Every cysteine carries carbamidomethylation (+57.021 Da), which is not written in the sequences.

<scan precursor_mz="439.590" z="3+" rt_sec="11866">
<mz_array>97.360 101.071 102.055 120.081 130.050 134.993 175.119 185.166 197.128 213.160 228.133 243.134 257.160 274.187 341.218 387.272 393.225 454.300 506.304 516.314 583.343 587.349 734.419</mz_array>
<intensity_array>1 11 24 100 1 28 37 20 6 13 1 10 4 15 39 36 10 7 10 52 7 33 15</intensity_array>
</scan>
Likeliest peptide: IVQLEFAELVR
Est. probability: 0.99
Calculated mass: 1315.7500 Da | Backbone bonds with an ion: 9 of 10 | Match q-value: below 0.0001 | Source protein: tRNA (guanine-N(7)-)-methyltransferase (trmB, Q88CS7) | Species: Pseudomonas putida | Measured neutral mass: 1315.748 Da
Peak labels: 101.071 = immonium Q, 102.055 = immonium E, 120.081 = immonium F, 175.119 = y1, 185.166 = a2, 213.160 = b2, 228.133 = internal VQ, 243.134 = internal LE, 257.160 = y2-NH3, 274.187 = y2, 341.218 = b3, 387.272 = y3, 454.300 = b4, 516.314 = y4, 583.343 = b5, 587.349 = y5, 734.419 = y6

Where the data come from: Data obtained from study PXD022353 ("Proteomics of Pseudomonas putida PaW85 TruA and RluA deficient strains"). Sample from Pseudomonas putida KT2440. Experimental condition: strain: PaW85 (KT2440 isogenic); material: whole cells; genotype: truA deletion; medium: M9 glucose + casamino acids; time: mid-log phase. Peptides were produced with trypsin as the protease. MS instrument: LTQ Orbitrap XL.